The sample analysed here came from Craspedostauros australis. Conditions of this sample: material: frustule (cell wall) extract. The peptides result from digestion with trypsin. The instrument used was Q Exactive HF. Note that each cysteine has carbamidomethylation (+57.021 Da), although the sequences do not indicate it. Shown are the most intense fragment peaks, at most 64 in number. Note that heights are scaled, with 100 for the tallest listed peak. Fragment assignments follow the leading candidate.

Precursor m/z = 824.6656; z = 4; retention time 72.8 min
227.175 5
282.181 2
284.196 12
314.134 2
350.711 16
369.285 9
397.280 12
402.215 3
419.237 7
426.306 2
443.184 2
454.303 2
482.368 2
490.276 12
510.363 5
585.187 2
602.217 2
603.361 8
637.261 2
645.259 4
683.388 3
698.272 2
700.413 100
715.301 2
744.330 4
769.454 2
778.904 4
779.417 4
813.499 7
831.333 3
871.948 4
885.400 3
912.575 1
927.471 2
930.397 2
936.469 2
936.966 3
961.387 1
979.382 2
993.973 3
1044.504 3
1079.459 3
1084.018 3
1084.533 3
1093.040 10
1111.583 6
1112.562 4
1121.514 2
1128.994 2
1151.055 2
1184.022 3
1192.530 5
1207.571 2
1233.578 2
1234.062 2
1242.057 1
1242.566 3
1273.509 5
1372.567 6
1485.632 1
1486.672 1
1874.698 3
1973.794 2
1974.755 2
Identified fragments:
- y3 +PFR, 419.237
- y4 +A, 490.276
- y5 +L, 603.361
- y6 +P, 700.413
- y6^2, 350.711
- y7 +L, 813.499
- y8 +V, 912.575
- y14^2, 778.904
- y15^2 +W, 871.948
- y16^2 +E, 936.469
- y17^2 +D, 993.973
- y18^2 +T, 1044.504
- y19^2 +P, 1093.040
- y21^2 +ND, 1207.571
- b2 +II, 227.175
- b3 +G, 284.196
- b4 +L, 397.280
- b5 +L, 510.363
- b11, 1111.583
- b22^2, 1192.530
- b23^2 +V, 1242.057
- y3-NH3, 402.215
- y6-NH3, 683.388
- y16-H2O^2, 927.471
- y19-H2O^2, 1084.018
- y19-NH3^2, 1084.533
- b22-NH3^2, 1184.022
- b23-NH3^2, 1233.578
- a4, 369.285
- a5, 482.368
- internal PLA, 282.181
- internal DPT, 314.134
- y16^2 13C, 936.966
- b23^2 13C, 1242.566
Match: IIGLLGSNNNDPTDEWSDRDGNVLPLAPFR
Conf.: near certain, 99%
Modified residues: none
Molecular formula: C144H223N41O48
Calculated mass: 3294.6269 Da
Precursor error: +1.9 ppm
Matched intensity: 79%
Protein match: VWFD domain-containing protein (CAUS1442_LOCUS2812, A0A7R9WQ56)
Stretches of unproven order: G6-N9, N10-D11, S17-N22, P28-R30